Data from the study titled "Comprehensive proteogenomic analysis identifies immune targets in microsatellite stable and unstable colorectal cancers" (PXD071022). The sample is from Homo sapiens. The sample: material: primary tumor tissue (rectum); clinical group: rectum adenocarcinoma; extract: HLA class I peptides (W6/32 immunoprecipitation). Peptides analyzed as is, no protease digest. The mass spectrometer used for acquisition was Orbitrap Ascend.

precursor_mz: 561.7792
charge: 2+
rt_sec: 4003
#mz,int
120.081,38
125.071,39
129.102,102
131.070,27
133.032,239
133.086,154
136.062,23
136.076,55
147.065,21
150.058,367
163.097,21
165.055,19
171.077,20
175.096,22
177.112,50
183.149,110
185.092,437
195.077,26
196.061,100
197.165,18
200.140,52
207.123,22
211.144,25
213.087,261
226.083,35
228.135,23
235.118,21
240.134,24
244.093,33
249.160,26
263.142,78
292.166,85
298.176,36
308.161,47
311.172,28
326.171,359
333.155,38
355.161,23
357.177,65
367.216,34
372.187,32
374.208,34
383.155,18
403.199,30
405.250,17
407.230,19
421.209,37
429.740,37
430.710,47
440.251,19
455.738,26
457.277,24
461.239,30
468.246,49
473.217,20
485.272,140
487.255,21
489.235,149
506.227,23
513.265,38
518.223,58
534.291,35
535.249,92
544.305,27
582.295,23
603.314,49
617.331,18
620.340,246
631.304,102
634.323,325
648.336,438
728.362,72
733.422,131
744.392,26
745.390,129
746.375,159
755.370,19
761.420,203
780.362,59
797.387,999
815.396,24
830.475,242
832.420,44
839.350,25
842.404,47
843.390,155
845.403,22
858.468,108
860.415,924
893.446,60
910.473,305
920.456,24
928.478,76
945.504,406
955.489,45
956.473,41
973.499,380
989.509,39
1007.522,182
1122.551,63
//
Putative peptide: DPLYKENIM
Confidence: low
Next best: DPIYKENIM [low]
These differ only by I and L, which have the same mass.
Observed mass: 1121.544 Da
Ion assignments (first sequence): 797.387 = y6; 860.415 = b7; 185.092 = a2; 945.504 = a8; 973.499 = b8; 150.058 = y1; 326.171 = b3; 634.323 = y5; 910.473 = y7; 213.087 = b2; 1007.522 = y8; 746.375 = b6; 843.390 = b7-NH3; 489.235 = b4; 485.272 = internal KENI; 745.390 = internal PLYKEN; 183.149 = internal PL-CO; 535.249 = internal YKEN; 292.166 = internal YK; 263.142 = y2; 728.362 = b6-H2O; 357.177 = internal ENI; 1122.551 = p; 893.446 = y7-NH3; 780.362 = y6-NH3; 136.076 = immonium Y; 200.140 = internal NI-CO; 842.404 = b7-H2O; 430.710 = b7++; 308.161 = b3-H2O; 955.489 = b8-H2O; 832.420 = a7; 956.473 = b8-NH3; 989.509 = y8-H2O; 421.209 = internal YKE; 298.176 = a3; 226.083 = internal EN-H2O; 534.291 = internal LYKE; 374.208 = internal PLY; 244.093 = internal EN; 372.187 = internal KEN; 461.239 = a4; 403.199 = internal YKE-H2O; 195.077 = b2-H2O; 455.738 = y7++; 211.144 = internal PL; 228.135 = internal NI; 506.227 = y4; 487.255 = b8++; 617.331 = b5; 405.250 = internal LYK